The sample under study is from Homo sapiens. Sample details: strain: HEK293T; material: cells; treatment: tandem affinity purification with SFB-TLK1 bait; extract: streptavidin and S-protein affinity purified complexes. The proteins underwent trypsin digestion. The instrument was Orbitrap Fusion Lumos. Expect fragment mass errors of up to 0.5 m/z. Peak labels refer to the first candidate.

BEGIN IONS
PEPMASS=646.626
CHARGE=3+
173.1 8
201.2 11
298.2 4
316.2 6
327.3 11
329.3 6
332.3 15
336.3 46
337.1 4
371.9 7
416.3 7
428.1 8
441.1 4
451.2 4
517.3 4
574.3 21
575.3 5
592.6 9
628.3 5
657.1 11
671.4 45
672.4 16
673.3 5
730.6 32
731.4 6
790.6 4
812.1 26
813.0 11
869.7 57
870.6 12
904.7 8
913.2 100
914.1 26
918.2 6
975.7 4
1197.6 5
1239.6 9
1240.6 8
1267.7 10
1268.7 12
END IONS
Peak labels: 329.3 -> y3+ +PGR; 416.3 -> y4+ +S; 517.3 -> y5+ +T; 574.3 -> y6+ +G; 671.4 -> y7+ +P; 336.3 -> y7++; 371.9 -> y8++ +A; 657.1 -> y14++; 730.6 -> y15++ +F; 812.1 -> y16++ +Y; 869.7 -> y17++ +D; 913.2 -> y18++ +S; 201.2 -> b2+ +IS; 316.2 -> b3+ +D; 1267.7 -> b12+; 298.2 -> b3-H2O+; 173.1 -> a2+; 451.2 -> a4+; 1239.6 -> a12+; 575.3 -> y6+ M+1; 672.4 -> y7+ M+1
Putative peptide: ISDYFEFAGGSAPGTSPGR, carrying a sodium ion in place of a proton (+21.982 Da) at an undetermined site
Estimated probability: 90%
Other contenders: -
Source protein: Serine/threonine-protein kinase tousled-like 2 (TLK2, Q86UE8); Protein positions: 84-102; Precursor neutral mass: 1936.856 Da